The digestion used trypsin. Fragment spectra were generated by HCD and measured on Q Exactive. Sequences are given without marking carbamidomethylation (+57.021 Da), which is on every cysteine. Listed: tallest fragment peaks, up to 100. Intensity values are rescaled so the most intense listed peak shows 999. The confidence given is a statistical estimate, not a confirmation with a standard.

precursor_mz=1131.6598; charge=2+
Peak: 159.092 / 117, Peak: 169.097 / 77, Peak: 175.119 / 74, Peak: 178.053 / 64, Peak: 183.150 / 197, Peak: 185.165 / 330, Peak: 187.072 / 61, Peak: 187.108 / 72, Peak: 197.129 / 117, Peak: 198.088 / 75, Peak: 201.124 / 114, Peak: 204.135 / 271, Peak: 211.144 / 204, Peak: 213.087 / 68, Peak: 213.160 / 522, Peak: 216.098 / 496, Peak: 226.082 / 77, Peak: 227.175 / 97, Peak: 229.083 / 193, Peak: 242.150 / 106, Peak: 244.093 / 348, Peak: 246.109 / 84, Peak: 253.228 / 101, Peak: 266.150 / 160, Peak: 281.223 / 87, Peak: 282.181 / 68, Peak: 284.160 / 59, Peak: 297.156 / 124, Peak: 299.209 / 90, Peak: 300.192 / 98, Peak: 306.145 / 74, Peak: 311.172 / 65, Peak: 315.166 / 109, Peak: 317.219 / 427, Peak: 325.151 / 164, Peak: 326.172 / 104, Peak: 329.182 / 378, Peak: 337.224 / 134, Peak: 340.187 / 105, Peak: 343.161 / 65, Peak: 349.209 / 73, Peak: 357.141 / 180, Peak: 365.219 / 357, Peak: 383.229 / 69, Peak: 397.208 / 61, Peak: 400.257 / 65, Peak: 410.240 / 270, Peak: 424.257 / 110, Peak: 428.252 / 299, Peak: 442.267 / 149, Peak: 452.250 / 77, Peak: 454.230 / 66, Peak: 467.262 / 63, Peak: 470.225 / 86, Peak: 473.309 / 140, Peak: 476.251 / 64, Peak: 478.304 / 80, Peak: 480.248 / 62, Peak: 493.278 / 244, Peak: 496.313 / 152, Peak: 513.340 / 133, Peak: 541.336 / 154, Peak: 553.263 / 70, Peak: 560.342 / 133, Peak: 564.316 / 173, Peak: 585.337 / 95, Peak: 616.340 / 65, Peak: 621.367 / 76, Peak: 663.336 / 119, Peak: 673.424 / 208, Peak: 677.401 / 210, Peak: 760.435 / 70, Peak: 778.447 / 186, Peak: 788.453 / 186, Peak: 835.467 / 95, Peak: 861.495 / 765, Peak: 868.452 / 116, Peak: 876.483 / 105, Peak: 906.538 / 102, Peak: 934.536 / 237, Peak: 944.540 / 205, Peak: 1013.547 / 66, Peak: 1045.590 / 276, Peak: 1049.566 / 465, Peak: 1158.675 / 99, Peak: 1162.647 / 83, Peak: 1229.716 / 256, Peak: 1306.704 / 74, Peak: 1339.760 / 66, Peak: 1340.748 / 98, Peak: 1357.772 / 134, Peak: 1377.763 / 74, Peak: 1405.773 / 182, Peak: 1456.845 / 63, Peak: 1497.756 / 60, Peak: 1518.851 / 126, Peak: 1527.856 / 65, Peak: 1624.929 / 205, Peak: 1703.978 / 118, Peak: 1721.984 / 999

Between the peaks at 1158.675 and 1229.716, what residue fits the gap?
Taking the difference yields 71.041, in agreement with alanine (A), residue mass 71.037.

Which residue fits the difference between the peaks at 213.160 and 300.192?
The distance between the peaks is 87.032, which fits the residue mass of serine (S), 87.032.

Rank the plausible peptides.
LVSQLPPAVQALTGVDLSGVLGK (99%)

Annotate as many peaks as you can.
- 169.097: int(PA)
- 183.150: int(LP-CO)
- 185.165: a2+
- 187.108: y2-NH3+
- 198.088: int(SQ-H2O)
- 201.124: int(LS)
- 204.135: y2+
- 211.144: int(LP)
- 213.160: b2+
- 216.098: int(SQ)
- 242.150: int(QL)
- 266.150: int(PPA)
- 282.181: b3-H2O+
- 297.156: int(VSQ-H2O)
- 299.209: y3-H2O+
- 300.192: b3+
- 311.172: int(SQL-H2O)
- 315.166: int(VSQ)
- 317.219: y3+
- 329.182: int(SQL)
- 365.219: int(PPAV)
- 400.257: a4+
- 410.240: b4-H2O+
- 428.252: b4+
- 467.262: int(PAVQA)
- 473.309: y5+
- 493.278: int(PPAVQ)
- 513.340: a5+
- 541.336: b5+
- 560.342: y6+
- 564.316: int(PPAVQA)
- 621.367: b6-NH3+
- 673.424: y7+
- 788.453: y8+
- 861.495: y18++
- 944.540: y10+
- 1045.590: y11+
- 1158.675: y12+
- 1229.716: y13+
- 1339.760: y14-H2O+
- 1340.748: y14-NH3+
- 1357.772: y14+
- 1456.845: y15+
- 1624.929: y17+
- 1703.978: y18-H2O+
- 1721.984: y18+

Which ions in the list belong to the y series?
y2, y3, y5, y6, y7, y8, y10, y11, y12, y13, y14, y15, y17 and y18.

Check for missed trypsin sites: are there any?
No missed sites.